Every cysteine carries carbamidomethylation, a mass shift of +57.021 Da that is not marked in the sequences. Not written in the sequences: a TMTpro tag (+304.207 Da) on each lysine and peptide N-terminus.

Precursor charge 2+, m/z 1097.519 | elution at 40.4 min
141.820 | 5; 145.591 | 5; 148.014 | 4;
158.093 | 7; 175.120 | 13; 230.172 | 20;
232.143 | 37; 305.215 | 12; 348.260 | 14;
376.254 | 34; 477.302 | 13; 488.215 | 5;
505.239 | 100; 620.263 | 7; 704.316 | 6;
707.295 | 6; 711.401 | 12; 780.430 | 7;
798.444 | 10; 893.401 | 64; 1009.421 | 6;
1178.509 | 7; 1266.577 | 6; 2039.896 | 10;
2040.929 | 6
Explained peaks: y1 at 175.120; y2 at 232.143; y5 at 505.239; y6 at 620.263; y7 at 707.295; y9 at 893.401; y12 at 1178.509; b1 at 376.254; b2 at 477.302; b4 at 711.401; b5 at 798.444; y1-NH3 at 158.093; y5-NH3 at 488.215; b5-H2O at 780.430; a1 at 348.260; whole tag at 305.215
Plausible peptides: {"ATFSSMSGLDSVSDSGEGR": "secure"}
Modified residues: only the fixed ones
Molecular formula: C83[13C]7H145N23[15N]2O36S
Calculated monoisotopic mass: 2193.0180 Da
Explained intensity: 84%
Bonds covered: 11 of 18
Observed mass: 2193.023 Da
Order not shown by the fragments: F3-S4, M6-S7, G8-D10, S11-V12, S15-E17

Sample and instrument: Sample: Mus musculus. Sample details: material: medial prefrontal cortex. For digestion, trypsin was used. Data were collected on Orbitrap Fusion Lumos.